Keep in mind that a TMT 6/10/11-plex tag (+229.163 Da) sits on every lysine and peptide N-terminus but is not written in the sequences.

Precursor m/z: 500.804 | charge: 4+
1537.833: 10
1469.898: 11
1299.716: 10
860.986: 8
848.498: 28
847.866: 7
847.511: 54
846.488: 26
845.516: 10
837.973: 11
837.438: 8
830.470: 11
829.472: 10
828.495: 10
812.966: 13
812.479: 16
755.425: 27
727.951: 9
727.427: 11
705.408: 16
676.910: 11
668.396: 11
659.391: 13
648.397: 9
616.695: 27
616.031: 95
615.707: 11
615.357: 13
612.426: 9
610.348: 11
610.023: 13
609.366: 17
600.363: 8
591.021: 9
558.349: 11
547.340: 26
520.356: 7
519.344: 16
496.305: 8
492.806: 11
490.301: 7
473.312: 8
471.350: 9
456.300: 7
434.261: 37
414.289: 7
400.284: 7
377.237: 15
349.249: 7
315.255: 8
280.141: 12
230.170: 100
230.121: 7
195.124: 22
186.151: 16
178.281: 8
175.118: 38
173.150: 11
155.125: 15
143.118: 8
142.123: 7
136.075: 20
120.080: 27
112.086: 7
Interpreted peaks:
175.118  y1
676.910  y8++
727.427  y9++
812.479  y11++
377.237  b1
434.261  b2
547.340  b3
648.397  b4
705.408  b5
609.366  b11+++
558.349  y6-NH3++
668.396  y8-NH3++
349.249  a1
519.344  a3
496.305  prec-H2O++++
112.086  R-NH3 immonium
120.080  F immonium
136.075  Y immonium
230.170  cleaved tag
Proposed peptide: FGITGYGKGKER
Estimated confidence: 99%
Molecular formula: C83[13C]12H153N20[15N]3O23 | Measured neutral mass: 1999.187 Da | Residues whose order the peaks leave open: Y6-E11

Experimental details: Species listed for the study: Homo sapiens and Rattus norvegicus. Proteolysis was carried out with Arg-C. MS2 spectra: HCD, acquired on Orbitrap Fusion Lumos.